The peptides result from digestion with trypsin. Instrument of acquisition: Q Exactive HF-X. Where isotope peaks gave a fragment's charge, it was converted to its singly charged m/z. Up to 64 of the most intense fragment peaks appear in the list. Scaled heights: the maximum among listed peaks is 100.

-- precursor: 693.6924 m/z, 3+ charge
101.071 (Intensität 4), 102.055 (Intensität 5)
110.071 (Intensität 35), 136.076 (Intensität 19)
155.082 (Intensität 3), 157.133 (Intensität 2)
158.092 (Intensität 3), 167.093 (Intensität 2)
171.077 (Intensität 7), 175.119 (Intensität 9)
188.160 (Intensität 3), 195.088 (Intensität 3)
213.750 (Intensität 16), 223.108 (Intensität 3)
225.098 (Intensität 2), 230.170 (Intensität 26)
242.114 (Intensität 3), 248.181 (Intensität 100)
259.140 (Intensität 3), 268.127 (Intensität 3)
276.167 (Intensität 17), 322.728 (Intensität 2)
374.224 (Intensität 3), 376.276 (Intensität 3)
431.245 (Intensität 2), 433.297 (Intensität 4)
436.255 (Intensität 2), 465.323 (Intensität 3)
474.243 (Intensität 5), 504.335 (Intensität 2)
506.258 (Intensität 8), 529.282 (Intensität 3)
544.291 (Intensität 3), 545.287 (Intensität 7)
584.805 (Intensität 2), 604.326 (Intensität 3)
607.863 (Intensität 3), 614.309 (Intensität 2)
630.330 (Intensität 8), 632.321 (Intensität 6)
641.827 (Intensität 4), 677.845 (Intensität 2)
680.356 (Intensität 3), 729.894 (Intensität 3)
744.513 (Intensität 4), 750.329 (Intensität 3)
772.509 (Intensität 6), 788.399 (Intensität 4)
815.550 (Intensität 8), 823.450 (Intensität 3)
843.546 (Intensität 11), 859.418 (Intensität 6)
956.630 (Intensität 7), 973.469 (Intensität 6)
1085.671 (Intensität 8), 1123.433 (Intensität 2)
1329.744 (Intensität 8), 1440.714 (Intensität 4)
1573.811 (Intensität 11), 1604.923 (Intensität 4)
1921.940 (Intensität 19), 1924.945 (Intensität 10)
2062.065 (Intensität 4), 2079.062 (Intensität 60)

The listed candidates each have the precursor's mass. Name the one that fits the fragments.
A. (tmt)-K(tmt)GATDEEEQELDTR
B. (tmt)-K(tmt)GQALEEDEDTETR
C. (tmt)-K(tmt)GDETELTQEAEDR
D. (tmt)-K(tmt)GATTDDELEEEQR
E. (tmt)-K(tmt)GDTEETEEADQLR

Choose B, (tmt)-K(tmt)GQALEEDEDTETR. Ion types: b and y; matched: 4 for A, 14 for B, 2 for C, 2 for D and 2 for E.

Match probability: 0.99
Peak assignments:
precursor 2079.06
tag ion 230.17
y2 276.17
b4 843.55
b10 1573.81
y1 175.12
b6 1085.67
b8 1329.74
y4 506.26
a4 815.55
b5 956.63
b3 772.51
Imm-E 102.06
a3 744.51
Imm-Q 101.07
y2-NH3 259.14
y6 750.33
y1-NH3 158.09
b9++ 729.89
b7++ 607.86
y9 1123.43
b2++ 322.73